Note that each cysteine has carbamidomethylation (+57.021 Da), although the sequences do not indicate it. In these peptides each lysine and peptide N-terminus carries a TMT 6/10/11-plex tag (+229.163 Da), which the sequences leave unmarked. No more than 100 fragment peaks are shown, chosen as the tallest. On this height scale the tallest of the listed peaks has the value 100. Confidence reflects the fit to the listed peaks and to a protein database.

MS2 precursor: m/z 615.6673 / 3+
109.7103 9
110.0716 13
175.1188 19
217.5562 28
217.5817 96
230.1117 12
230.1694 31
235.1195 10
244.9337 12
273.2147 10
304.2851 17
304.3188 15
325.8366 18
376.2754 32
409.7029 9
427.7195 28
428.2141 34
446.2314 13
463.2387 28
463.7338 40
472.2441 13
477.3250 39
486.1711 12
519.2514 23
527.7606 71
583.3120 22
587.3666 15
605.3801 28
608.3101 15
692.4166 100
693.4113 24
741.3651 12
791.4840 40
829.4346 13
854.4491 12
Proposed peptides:
* SQ[+0.9840]HTGNAQVSQTK - fairly confident
* SQHTGNAQ[+0.9840]VSQTK - doubtful
Modifications: deamidation on Q2
Formula: C71[13C]8H131N21[15N]2O27
Matched intensity: 55%
Backbone bonds with an ion: 9 of 12
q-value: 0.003
Protein: ATP-dependent RNA helicase DDX1 (Ddx1, Q641Y8)
Protein's organism: Rattus norvegicus
Measured neutral mass: 1843.980 Da
Residues the ladder does not order: S1-H3, T4-G5
Labelled peaks, taking the likeliest candidate: 110.0716 immonium H, 230.1694 tag ion, 376.2754 y1, 428.2141 b6²⁺, 463.7338 b7²⁺, 477.3250 y2, 519.2514 b8-NH3²⁺, 527.7606 b8²⁺, 583.3120 b3, 587.3666 y3-H2O, 605.3801 y3, 692.4166 y4, 741.3651 b5, 791.4840 y5

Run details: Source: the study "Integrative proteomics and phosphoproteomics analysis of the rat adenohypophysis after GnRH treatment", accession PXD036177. The sample under study is from Rattus norvegicus. Digestion was done with trypsin. Fragmentation was carried out by HCD, with Q Exactive HF as the instrument.